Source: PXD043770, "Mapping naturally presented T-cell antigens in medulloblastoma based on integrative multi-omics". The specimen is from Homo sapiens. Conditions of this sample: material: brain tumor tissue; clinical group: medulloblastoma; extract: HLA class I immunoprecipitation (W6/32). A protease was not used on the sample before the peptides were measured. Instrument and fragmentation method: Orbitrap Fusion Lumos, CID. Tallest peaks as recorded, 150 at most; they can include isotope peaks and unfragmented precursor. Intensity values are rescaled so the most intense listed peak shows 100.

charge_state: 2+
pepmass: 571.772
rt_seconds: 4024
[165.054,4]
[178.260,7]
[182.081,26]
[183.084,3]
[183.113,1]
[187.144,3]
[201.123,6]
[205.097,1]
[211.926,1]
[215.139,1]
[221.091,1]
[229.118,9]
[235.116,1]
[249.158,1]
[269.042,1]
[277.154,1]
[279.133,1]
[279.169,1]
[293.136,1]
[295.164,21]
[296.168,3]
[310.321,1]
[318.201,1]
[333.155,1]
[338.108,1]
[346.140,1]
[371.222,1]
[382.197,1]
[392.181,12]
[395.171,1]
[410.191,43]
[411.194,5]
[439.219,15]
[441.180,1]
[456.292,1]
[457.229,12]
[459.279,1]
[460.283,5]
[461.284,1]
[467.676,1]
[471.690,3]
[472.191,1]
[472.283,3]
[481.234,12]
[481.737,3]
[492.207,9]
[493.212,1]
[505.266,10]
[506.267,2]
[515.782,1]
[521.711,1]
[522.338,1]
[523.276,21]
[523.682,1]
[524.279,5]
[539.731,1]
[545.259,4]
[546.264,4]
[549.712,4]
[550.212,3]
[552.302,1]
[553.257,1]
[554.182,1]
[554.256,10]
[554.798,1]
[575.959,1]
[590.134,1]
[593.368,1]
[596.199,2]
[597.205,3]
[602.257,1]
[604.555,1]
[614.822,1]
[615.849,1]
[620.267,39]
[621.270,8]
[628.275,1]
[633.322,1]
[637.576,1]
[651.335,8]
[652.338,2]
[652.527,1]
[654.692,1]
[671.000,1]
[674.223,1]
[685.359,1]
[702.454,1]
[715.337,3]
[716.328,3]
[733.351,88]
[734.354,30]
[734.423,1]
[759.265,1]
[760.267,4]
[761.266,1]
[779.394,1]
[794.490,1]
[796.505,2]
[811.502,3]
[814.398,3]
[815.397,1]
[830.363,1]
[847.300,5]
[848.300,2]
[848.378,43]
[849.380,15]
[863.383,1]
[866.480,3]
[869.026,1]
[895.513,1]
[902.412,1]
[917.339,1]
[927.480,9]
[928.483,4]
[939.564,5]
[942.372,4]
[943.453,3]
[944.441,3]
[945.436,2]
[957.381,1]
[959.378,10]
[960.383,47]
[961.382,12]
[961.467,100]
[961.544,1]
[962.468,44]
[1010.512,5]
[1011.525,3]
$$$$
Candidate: FSEQQLDLY
Estimated confidence: 0.99
Modifications: none
Monoisotopic mass: 1141.5292 Da
Matched intensity: 67%
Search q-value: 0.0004
Protein's organism: Homo sapiens
Residues the ladder does not order: F1-E3
Labelled peaks: 182.081 (y1), 183.084 (y1 M+1), 201.123 (LD-CO internal), 229.118 (LD internal), 277.154 (y2-H2O), 295.164 (y2), 296.168 (y2 M+1), 346.140 (b3-H2O), 392.181 (y3-H2O), 410.191 (y3), 411.194 (y3 M+1), 492.207 (b4), 493.212 (b4 M+1), 505.266 (y4-H2O), 506.267 (y4-H2O M+1), 523.276 (y4), 524.279 (y4 M+1), 602.257 (b5-H2O), 620.267 (b5), 621.270 (b5 M+1), 633.322 (y5-H2O), 651.335 (y5), 652.338 (y5 M+1), 715.337 (b6-H2O), 716.328 (b6-NH3), 733.351 (b6), 734.354 (b6 M+1), 779.394 (y6), 830.363 (b7-H2O), 848.378 (b7), 849.380 (b7 M+1), 943.453 (b8-H2O), 944.441 (b8-NH3), 961.467 (b8), 962.468 (b8 M+1)
Probably co-isolated: TLLEKDYFL (2+, m/z 571.31): 215.139 (b2), 279.169 (y2), 685.359 (y5), 814.398 (y6), 927.480 (y7), 1010.512 (b8)